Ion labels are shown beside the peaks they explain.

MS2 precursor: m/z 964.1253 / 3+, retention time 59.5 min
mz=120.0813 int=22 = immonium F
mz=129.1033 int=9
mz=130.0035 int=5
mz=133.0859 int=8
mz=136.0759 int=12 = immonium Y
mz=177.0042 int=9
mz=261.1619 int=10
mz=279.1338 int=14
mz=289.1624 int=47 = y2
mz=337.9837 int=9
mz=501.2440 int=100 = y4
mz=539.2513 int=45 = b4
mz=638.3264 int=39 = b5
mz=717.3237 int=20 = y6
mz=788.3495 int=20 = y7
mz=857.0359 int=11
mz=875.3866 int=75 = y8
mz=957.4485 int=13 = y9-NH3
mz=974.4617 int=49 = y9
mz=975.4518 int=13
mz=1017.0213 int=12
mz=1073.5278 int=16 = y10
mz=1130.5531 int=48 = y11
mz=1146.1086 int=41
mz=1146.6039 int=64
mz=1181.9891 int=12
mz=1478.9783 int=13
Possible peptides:
- YVFEVFEETPQGSFVGVVSATDPDNR isolated at M+1 | 55%
- YVFEVFEETPQ(+0.98)GSFVGVVSATDPDNR | 35%
The extra dalton could be deamidation or an isotope peak.
Protein match: Cadherin-19 (CDH19, Q9H159); Position in protein: 375-400

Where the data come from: The biological source of the sample is Homo sapiens. These are HCD spectra.